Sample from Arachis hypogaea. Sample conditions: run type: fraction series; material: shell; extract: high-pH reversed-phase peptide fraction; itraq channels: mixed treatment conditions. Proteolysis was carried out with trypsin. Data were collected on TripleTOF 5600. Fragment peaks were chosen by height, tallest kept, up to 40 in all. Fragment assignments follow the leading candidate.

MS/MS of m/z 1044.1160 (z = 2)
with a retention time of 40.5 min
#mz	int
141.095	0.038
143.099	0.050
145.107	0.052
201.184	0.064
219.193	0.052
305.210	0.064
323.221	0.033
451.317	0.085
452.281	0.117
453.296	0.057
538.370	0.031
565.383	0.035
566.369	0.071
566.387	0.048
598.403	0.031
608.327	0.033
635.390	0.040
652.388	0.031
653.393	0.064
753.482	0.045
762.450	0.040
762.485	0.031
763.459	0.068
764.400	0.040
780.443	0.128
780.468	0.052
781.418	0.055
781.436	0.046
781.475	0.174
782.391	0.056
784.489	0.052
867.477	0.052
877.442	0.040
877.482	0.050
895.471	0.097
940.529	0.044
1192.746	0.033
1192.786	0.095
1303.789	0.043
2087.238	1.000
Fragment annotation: 2087.238: p; 895.471: b(6); 451.317: y(1); 782.391: b(5); 867.477: a(6); 784.489: y(4); 877.442: b(6)-H2O; 1192.746: y(8); 608.327: b(3)
Shortlist:
1) (itraq8)-SSESSIPLVVSVFK(itraq8) (0.90)
Elemental formula: C81[13C]14H159N21[15N]2O28 | Error: +1.9 ppm | Matched intensity: 45% | Bond coverage: 5 of 13 | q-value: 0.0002 | Order taken from the database: S1-E3, P7-V10, S11-F13